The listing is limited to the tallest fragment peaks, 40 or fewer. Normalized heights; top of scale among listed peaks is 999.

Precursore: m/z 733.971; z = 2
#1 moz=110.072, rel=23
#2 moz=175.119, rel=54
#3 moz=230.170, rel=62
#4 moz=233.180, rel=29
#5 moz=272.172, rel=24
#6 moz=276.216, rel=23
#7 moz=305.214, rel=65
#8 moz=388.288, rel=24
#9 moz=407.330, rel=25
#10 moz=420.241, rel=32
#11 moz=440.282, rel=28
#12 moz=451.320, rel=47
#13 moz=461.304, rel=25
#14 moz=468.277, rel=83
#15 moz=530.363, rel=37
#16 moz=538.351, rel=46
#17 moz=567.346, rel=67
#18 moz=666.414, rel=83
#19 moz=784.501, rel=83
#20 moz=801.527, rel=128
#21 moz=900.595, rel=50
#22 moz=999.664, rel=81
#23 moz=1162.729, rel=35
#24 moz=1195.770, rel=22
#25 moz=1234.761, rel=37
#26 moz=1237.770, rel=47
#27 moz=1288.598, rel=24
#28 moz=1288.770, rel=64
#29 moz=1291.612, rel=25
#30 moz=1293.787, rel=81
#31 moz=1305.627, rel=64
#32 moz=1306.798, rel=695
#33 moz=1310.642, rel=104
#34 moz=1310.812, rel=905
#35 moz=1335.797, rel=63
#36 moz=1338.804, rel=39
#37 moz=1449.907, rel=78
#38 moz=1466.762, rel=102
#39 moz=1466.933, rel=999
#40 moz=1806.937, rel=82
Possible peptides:
1. [+304.2071]-YVVPK[+304.2071]PR (prob. 99%)
Modifications: a TMTpro tag on the N-terminus and a TMTpro tag on K5
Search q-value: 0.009
Order not shown by the fragments: P4-K5
Annotation:
y1: 175.119
y2: 272.172
y4: 801.527
y5: 900.595
y6: 999.664
b1: 468.277
b2: 567.346
b3: 666.414
b5: 1195.770
y4-NH3: 784.501
a1: 440.282
p: 1466.933
intact tag: 305.214

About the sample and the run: In terms of species, the sample is from Python bivittatus. For digestion, trypsin was used. The instrument was Q Exactive HF-X. Fragment m/z values are singly charged equivalents where a charge could be assigned, and as recorded otherwise.